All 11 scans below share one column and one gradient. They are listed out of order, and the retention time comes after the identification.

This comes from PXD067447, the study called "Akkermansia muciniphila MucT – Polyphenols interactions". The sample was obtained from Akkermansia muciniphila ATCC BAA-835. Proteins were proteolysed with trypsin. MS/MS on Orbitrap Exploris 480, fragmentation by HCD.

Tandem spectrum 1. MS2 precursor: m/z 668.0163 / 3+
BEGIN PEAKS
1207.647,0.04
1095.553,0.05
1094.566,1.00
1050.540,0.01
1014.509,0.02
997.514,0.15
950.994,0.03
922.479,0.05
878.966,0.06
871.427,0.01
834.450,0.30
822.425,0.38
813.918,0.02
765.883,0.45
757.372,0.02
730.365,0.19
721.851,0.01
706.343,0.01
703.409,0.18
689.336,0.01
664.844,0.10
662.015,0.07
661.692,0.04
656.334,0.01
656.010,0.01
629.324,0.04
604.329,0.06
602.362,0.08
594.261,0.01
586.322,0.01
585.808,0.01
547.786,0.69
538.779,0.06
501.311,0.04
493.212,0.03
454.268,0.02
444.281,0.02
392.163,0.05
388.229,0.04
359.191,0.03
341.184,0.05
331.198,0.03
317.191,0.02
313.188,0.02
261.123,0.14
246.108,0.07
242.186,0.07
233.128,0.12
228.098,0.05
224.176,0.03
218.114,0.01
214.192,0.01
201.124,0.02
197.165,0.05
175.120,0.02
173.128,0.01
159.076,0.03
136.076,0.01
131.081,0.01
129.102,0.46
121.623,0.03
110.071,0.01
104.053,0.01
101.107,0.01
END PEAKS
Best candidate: TGSILAMASRPHYNLNTR - very high
Annotation: imm(M) = 104.053, imm(H) = 110.071, a2 = 131.081, imm(Y) = 136.076, b2 = 159.076, y1 = 175.120, a3 = 218.114, b3-H2O = 228.098, b3 = 246.108, a4 = 331.198, b4-H2O = 341.184, b4 = 359.191, b5-H2O = 454.268, y9²⁺ = 585.808, y10²⁺ = 629.324, prec-H2O³⁺ = 662.015, y11²⁺ = 664.844, y12-NH3²⁺ = 721.851, y12²⁺ = 730.365, y13-NH3²⁺ = 757.372, y13²⁺ = 765.883, y14-NH3²⁺ = 813.918, y14²⁺ = 822.425, y15²⁺ = 878.966, y16²⁺ = 922.479, y17²⁺ = 950.994, y8 = 1014.509
Apparently also in the isolation window: KIPYMTTIAAAR/2 at m/z 668.38, with b2 = 242.186, y3 = 317.191, y4 = 388.229, y5 = 501.311, y6 = 602.362, y7 = 703.409, y8 = 834.450, y9 = 997.514, y10 = 1094.566, y11 = 1207.647
Retention time: 25.3 min

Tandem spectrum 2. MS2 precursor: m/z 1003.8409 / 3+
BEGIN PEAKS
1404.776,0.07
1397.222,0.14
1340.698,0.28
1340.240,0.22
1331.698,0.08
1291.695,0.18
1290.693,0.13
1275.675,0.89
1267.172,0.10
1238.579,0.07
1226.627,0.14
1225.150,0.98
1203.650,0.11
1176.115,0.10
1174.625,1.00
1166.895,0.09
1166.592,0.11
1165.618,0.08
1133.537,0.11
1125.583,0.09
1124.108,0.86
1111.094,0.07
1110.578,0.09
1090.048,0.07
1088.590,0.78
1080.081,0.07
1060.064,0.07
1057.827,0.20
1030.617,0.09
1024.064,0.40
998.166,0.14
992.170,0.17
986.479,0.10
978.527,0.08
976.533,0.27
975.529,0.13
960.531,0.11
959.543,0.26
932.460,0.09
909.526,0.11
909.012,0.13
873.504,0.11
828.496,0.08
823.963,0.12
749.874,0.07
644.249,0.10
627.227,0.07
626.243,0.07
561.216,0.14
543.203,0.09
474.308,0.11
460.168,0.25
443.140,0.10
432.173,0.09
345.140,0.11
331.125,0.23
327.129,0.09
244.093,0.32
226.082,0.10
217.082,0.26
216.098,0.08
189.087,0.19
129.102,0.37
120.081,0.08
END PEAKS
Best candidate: SENETTTAEETAVTTLARFEVPSRLEK - very high
Annotation: imm(F) = 120.081, y1-H2O = 129.102, a2 = 189.087, int. EN-CO = 216.098, b2 = 217.082, int. EN-H2O = 226.082, int. EN = 244.093, int. NET-H2O = 327.129, b3 = 331.125, int. NET = 345.140, a4 = 432.173, b4-NH3 = 443.140, b4 = 460.168, b5-H2O = 543.203, b5 = 561.216, b6-H2O = 644.249, y14²⁺ = 823.963, y7 = 828.496, y15²⁺ = 873.504, y16²⁺ = 909.012, y17²⁺ = 959.543, prec-NH3³⁺ = 998.166, y18²⁺ = 1024.064, y19-NH3²⁺ = 1080.081, y19²⁺ = 1088.590, y20²⁺ = 1124.108, y21-H2O²⁺ = 1165.618, y21²⁺ = 1174.625, y22²⁺ = 1225.150, y23-NH3²⁺ = 1267.172, y23²⁺ = 1275.675, y24-NH3²⁺ = 1331.698, y25²⁺ = 1397.222
Retention time: 39.6 min

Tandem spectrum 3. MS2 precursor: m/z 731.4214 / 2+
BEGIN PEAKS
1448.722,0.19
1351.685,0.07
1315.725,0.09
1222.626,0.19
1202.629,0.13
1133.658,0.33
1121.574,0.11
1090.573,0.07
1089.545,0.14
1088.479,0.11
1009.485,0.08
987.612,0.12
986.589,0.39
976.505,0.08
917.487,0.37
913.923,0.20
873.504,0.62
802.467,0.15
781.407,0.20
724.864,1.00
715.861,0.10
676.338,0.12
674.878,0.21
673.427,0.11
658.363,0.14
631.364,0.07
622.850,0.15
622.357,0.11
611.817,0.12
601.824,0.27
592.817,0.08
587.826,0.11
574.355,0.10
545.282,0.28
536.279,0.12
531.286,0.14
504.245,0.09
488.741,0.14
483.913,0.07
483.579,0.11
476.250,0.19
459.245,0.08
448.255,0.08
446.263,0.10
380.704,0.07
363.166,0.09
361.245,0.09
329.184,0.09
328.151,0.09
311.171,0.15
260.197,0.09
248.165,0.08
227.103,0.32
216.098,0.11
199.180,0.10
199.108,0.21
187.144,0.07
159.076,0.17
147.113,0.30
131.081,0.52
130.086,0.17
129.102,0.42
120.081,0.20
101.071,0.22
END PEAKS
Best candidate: ISQFIAEVKGELK - very high
Annotation: imm(Q) = 101.071, imm(F) = 120.081, y1-H2O = 129.102, y1-NH3 = 130.086, y1 = 147.113, y2 = 260.197, b3-H2O = 311.171, b3 = 329.184, int. SQF = 363.166, y4 = 446.263, a4 = 448.255, b4 = 476.250, y5 = 574.355, b11-H2O²⁺ = 592.817, b11²⁺ = 601.824, y11-H2O²⁺ = 622.357, y11-NH3²⁺ = 622.850, y11²⁺ = 631.364, b12²⁺ = 658.363, y6 = 673.427, y12²⁺ = 674.878, y7 = 802.467, y8 = 873.504, y9 = 986.589, y10 = 1133.658, b12 = 1315.725
Apparently also in the isolation window: SAPEKNYKDTILLPETGFPMRGDLTK/4 at m/z 731.13, with b2 = 159.076, y3 = 361.245, y8 = 917.487, y10 = 1121.574, y11 = 1222.626, y13 = 1448.722
Retention time: 29.9 min

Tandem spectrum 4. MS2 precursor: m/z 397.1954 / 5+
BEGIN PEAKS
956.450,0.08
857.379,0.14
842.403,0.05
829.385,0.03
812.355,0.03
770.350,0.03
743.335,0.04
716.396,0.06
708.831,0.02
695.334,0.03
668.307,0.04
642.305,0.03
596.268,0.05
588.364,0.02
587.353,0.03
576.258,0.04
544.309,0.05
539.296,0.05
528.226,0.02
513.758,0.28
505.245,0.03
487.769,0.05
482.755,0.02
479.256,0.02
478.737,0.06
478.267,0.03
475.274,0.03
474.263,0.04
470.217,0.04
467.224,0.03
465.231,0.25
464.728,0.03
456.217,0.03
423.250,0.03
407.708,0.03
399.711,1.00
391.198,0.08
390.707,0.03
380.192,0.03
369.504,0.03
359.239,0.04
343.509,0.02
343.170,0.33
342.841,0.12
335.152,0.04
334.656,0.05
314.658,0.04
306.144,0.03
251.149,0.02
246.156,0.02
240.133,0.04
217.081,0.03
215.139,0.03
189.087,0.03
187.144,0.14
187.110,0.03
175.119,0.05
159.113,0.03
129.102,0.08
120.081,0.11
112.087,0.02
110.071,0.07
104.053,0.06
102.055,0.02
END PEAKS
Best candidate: VSELHEFNPMLGHRGCR - very high
Annotation: imm(E) = 102.055, imm(M) = 104.053, imm(H) = 110.071, imm(R-NH3) = 112.087, imm(F) = 120.081, a2 = 159.113, y1 = 175.119, b2 = 187.110, int. SE-CO = 189.087, int. SE = 217.081, int. LH = 251.149, y5-NH3²⁺ = 306.144, y5²⁺ = 314.658, y6-NH3²⁺ = 334.656, y3 = 335.152, y9³⁺ = 342.841, y6²⁺ = 343.170, int. ELH = 380.192, y7-NH3²⁺ = 391.198, y7²⁺ = 399.711, y8²⁺ = 465.231, int. SELH = 467.224, b8-NH3²⁺ = 470.217, y9-NH3²⁺ = 505.245, y9²⁺ = 513.758, y6-NH3 = 668.307, b6 = 695.334, y12²⁺ = 708.831, b7 = 842.403, b8 = 956.450
Retention time: 20.7 min

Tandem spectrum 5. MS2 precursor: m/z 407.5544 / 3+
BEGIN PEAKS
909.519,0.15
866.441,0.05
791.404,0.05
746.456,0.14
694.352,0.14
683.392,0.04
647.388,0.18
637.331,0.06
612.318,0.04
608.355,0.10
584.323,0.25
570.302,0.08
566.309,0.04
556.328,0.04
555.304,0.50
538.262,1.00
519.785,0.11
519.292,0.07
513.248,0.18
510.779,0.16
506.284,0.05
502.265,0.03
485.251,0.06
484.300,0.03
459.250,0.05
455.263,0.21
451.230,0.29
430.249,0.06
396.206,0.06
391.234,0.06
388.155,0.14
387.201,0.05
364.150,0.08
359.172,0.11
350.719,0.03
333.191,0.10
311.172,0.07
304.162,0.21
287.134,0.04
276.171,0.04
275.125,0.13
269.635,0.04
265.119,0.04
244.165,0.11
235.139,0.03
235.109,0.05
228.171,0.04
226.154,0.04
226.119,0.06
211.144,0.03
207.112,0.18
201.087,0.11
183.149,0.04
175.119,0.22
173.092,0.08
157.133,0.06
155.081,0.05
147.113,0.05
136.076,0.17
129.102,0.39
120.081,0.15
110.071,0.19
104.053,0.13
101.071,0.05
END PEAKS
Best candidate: VKMAPGVSFER - very high
Annotation: imm(M) = 104.053, imm(F) = 120.081, int. PG = 155.081, y1 = 175.119, b4-NH3²⁺ = 207.112, b2-NH3 = 211.144, y3²⁺ = 226.119, b2 = 228.171, int. SF = 235.109, y4²⁺ = 269.635, y2-NH3 = 287.134, y2 = 304.162, b7-H2O²⁺ = 333.191, int. SFE = 364.150, y7-H2O²⁺ = 387.201, y7²⁺ = 396.206, b4 = 430.249, y3 = 451.230, b9²⁺ = 459.250, y4 = 538.262, a6 = 556.328, b6-H2O = 566.309, b6 = 584.323, y5 = 637.331, b7 = 683.392, y6 = 694.352, y7 = 791.404
Apparently also in the isolation window: IAEYVKQFPK/3 at m/z 408.23, with y1 = 147.113, y2 = 244.165, y3 = 391.234, y4 = 519.292, y5 = 647.388, y6 = 746.456, y7 = 909.519
Retention time: 19.9 min

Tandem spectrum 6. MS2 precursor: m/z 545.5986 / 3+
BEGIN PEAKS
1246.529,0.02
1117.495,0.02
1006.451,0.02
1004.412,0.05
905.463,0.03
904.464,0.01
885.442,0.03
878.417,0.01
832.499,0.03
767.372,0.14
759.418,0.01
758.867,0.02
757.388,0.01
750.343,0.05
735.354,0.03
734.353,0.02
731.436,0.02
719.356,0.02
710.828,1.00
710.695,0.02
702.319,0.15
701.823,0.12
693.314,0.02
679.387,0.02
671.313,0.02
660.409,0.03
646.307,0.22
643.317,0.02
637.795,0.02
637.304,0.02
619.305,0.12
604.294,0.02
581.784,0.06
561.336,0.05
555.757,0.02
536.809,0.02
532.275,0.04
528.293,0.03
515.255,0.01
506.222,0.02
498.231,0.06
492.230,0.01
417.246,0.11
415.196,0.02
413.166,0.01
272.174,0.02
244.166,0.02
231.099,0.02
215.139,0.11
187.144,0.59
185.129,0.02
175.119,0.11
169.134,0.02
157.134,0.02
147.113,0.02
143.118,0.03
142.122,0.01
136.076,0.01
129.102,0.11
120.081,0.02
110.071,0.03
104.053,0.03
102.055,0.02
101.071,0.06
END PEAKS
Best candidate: TLEERQQMSDLER - very high
Annotation: imm(Q) = 101.071, imm(E) = 102.055, imm(M) = 104.053, y1 = 175.119, a2 = 187.144, b2 = 215.139, int. EER = 415.196, y3 = 417.246, y4 = 532.275, y9²⁺ = 581.784, y5 = 619.305, y10-H2O²⁺ = 637.304, y10-NH3²⁺ = 637.795, y10²⁺ = 646.307, y11-H2O²⁺ = 701.823, y11-NH3²⁺ = 702.319, y11²⁺ = 710.828, y6 = 750.343, b6 = 757.388, y12-NH3²⁺ = 758.867, y12²⁺ = 767.372, b7 = 885.442, y8 = 1006.451
Retention time: 16.6 min

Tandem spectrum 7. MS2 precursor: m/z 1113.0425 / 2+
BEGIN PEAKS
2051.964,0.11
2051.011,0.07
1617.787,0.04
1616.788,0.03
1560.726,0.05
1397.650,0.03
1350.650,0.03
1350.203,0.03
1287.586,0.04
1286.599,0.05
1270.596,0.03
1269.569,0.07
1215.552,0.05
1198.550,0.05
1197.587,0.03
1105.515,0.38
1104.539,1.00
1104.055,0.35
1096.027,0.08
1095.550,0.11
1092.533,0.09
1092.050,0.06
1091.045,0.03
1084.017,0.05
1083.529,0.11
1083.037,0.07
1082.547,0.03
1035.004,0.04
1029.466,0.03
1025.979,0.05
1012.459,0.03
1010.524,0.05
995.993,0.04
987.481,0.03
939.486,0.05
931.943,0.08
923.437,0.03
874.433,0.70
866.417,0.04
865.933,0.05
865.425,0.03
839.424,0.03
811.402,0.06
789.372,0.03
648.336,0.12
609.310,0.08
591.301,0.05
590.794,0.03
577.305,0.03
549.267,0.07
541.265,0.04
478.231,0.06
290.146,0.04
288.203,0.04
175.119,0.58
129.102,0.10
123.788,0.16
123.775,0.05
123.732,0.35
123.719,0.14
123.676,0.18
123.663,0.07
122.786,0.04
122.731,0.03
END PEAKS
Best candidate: YAKDAVYKAWQYEYRDR - very high
Annotation: y1 = 175.119, y2 = 290.146, b4 = 478.231, b5 = 549.267, y4-H2O = 591.301, y4 = 609.310, b6 = 648.336, y11²⁺ = 789.372, b7 = 811.402, y13-H2O²⁺ = 865.425, y13-H2O²⁺ isotope = 865.933, y13²⁺ = 874.433, y14-NH3²⁺ = 923.437, y14²⁺ = 931.943, b8 = 939.486, y15-NH3²⁺ = 987.481, y15²⁺ = 995.993, b9 = 1010.524, y7-NH3 = 1012.459, b16²⁺ = 1025.979, y7 = 1029.466, prec-NH3²⁺ = 1104.539, y8 = 1215.552, y9-NH3 = 1269.569, y9 = 1286.599, y10-NH3 = 1397.650, y11-NH3 = 1560.726, b13 = 1616.788, b13 isotope = 1617.787
Retention time: 24.7 min

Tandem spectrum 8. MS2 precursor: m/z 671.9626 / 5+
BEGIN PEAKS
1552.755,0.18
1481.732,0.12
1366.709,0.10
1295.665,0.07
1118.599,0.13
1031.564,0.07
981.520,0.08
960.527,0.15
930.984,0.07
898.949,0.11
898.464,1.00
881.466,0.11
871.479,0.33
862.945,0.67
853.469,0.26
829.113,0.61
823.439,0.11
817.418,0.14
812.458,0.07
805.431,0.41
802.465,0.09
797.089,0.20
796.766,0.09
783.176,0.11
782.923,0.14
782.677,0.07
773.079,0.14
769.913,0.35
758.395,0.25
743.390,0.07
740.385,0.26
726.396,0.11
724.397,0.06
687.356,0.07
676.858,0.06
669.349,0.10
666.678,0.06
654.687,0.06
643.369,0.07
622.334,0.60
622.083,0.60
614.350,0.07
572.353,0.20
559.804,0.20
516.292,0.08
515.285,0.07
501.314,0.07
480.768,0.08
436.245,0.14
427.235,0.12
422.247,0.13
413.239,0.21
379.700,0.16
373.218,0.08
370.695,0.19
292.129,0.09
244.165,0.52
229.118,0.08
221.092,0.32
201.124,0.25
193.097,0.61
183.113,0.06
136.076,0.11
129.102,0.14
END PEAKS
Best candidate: EVLAHHAIPAGANLTVKDGETISAGTMVAKTPR - very high
Annotation: a2 = 201.124, b2 = 229.118, b7-H2O²⁺ = 370.695, y3 = 373.218, b7²⁺ = 379.700, b4 = 413.239, b8-H2O²⁺ = 427.235, b8²⁺ = 436.245, y9²⁺ = 480.768, y4 = 501.314, y10²⁺ = 516.292, y11²⁺ = 559.804, y5 = 572.353, y19³⁺ = 654.687, b6-H2O = 669.349, b6 = 687.356, b7-H2O = 740.385, b7 = 758.395, y23³⁺ = 773.079, y24³⁺ = 796.766, y7 = 802.465, y16²⁺ = 817.418, y25³⁺ = 829.113, b8-H2O = 853.469, b8 = 871.479, y17²⁺ = 881.466, y18²⁺ = 930.984, y9 = 960.527, y19²⁺ = 981.520, y10 = 1031.564, y11 = 1118.599
Apparently also in the isolation window: GYADASVRPDIQEVGVDPK/3 at m/z 672.67, with b2 = 221.092, y2 = 244.165, b3 = 292.129, y5 = 515.285, y6 = 614.350, y7 = 743.390
Retention time: 24.5 min

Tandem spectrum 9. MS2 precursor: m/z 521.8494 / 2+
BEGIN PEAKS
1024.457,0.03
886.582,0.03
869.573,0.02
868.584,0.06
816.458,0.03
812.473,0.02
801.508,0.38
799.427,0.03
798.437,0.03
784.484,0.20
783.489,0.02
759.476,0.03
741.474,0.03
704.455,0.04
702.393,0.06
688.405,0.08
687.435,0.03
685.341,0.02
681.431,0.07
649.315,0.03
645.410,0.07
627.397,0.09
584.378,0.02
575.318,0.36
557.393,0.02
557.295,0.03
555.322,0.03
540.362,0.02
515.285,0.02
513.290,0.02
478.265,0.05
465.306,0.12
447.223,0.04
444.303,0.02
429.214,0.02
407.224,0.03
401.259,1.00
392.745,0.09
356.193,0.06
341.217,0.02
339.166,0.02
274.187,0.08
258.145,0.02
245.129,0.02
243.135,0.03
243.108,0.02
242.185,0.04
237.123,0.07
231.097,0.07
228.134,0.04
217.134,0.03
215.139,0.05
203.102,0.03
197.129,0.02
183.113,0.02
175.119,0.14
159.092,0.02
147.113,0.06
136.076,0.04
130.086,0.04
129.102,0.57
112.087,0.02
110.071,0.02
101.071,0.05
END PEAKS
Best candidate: LKPFLLRR - very high
Annotation: imm(R-NH3) = 112.087, y1 = 175.119, int. PF-CO = 217.134, b2 = 242.185, int. PF = 245.129, y6-NH3²⁺ = 392.745, y6²⁺ = 401.259, y3 = 444.303, y7²⁺ = 465.306, y4-NH3 = 540.362, y4 = 557.393, int. PFLLR = 627.397, y5-NH3 = 687.435, y5 = 704.455, y6-NH3 = 784.484, y6 = 801.508, b7 = 868.584
Apparently also in the isolation window: LNQLPPYAK/2 at m/z 522.30, with y1 = 147.113, b2 = 228.134, b3 = 356.193, y4 = 478.265, y5 = 575.318, y6 = 688.405, y7 = 816.458
Retention time: 19.3 min

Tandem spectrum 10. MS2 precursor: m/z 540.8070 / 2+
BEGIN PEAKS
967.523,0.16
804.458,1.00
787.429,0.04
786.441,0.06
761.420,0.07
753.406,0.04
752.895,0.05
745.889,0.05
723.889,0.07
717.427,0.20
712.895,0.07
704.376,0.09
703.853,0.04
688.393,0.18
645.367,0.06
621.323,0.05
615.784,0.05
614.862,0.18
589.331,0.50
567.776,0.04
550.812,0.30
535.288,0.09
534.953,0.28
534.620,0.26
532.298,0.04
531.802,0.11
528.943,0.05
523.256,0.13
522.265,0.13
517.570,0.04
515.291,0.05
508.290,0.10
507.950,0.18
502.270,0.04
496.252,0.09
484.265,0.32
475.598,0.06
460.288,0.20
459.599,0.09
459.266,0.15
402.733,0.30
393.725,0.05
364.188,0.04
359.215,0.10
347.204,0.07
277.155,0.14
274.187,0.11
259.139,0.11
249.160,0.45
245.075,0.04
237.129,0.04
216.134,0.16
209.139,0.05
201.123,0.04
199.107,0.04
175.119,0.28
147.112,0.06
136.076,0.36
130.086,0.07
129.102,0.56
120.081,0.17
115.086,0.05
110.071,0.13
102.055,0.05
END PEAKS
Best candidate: LYSKEITAR - very high
Annotation: imm(E) = 102.055, imm(Y) = 136.076, y1 = 175.119, int. SK = 216.134, a2 = 249.160, b2 = 277.155, y3 = 347.204, y6²⁺ = 359.215, b3 = 364.188, y7-H2O²⁺ = 393.725, y7²⁺ = 402.733, y4 = 460.288, y8²⁺ = 484.265, prec-H2O²⁺ = 531.802, prec-NH3²⁺ = 532.298, y5 = 589.331, b5 = 621.323, y6 = 717.427, y7-H2O = 786.441, y7-NH3 = 787.429, y7 = 804.458, y8 = 967.523
Retention time: 11.3 min

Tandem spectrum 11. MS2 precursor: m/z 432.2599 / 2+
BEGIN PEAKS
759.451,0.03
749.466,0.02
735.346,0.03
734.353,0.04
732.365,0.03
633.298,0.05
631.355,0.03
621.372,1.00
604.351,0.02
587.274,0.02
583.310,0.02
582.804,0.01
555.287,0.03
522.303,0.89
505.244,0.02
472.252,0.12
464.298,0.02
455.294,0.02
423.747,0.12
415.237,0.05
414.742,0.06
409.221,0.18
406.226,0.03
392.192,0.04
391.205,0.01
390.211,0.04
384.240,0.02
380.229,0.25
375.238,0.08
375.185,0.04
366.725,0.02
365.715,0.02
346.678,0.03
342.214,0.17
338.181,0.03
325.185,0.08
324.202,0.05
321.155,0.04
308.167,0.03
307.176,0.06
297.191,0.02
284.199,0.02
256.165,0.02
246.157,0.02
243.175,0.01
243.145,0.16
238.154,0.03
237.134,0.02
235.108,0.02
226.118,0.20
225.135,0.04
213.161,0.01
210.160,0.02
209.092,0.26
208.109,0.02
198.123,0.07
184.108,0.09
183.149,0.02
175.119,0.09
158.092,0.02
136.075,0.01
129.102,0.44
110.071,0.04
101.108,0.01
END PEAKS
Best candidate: NKVIAYR - very high
Annotation: imm(K) = 101.108, imm(Y) = 136.075, y1-NH3 = 158.092, y1 = 175.119, int. VI = 213.161, b2-H2O = 225.135, b2-NH3 = 226.118, int. AY = 235.108, b2 = 243.145, int. VIA = 284.199, y2-NH3 = 321.155, b3-H2O = 324.202, b3-NH3 = 325.185, y2 = 338.181, b3 = 342.214, y6-NH3²⁺ = 366.725, y6²⁺ = 375.238, y3-NH3 = 392.192, y3 = 409.221, prec-NH3²⁺ = 423.747, b4 = 455.294, y4 = 522.303, y5-NH3 = 604.351, y5 = 621.372, y6 = 749.466
Apparently also in the isolation window: VKVHVVGADGTGR/3 at m/z 432.25, with y4 = 390.211, b4 = 464.298, y7 = 633.298, y8 = 732.365
Retention time: 9.6 min